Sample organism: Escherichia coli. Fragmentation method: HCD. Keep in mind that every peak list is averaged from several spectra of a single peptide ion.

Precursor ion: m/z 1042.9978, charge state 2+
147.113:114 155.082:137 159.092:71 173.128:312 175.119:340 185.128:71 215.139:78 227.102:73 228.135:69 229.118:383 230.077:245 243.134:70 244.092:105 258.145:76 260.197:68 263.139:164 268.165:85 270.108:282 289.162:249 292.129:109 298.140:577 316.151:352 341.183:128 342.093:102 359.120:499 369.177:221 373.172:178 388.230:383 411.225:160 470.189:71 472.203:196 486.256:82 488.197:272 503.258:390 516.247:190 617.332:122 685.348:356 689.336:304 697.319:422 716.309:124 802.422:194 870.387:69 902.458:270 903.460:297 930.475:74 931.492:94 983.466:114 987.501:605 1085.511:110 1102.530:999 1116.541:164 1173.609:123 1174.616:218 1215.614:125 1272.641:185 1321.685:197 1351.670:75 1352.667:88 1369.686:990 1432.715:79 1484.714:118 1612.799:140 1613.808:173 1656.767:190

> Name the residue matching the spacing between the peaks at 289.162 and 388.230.
Difference 99.068, in line with valine (V) (residue mass 99.068).

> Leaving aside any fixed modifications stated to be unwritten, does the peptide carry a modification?
Yes. To be listed: deamidation on N11.

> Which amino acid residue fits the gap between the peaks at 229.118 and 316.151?
A gap of 87.033 fits serine (S), residue mass 87.032.

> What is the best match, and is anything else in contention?
1. DISLGDDPGIN[+0.9840]GQLWDVNR | very strong, 99%

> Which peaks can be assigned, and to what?
int. PG 155.082
Imm-W 159.092
y1 175.119
b2 229.118
int. SLG 258.145
int. PGI 268.165
int. DPG 270.108
y2 289.162
b3-H2O 298.140
b3 316.151
int. SLGD 373.172
y3 388.230
b4-H2O 411.225
b5 486.256
y4 503.258
y12++ 685.348
y5 689.336
b7 716.309
y6 802.422
b9 870.387
y7 930.475
b10 983.466
y8 987.501
y9-NH3 1085.511
y9 1102.530
y10 1215.614
y11 1272.641
y12-H2O 1351.670
y12-NH3 1352.667
y12 1369.686
y13 1484.714
y15 1656.767

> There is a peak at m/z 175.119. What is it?
The peak at m/z 175.119 is the ion y1, which here means the last residue (R), charge 1+.

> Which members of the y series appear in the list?
y1, y2, y3, y4, y5, y6, y7, y8, y9, y10, y11, y12, y13 and y15.

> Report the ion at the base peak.
The ion at m/z 1102.530 is y9, corresponding to the last 9 residues (NGQLWDVNR), charge 1+.

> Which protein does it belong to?
Cell division protein FtsP (ftsP, P26648), residues 355 to 373.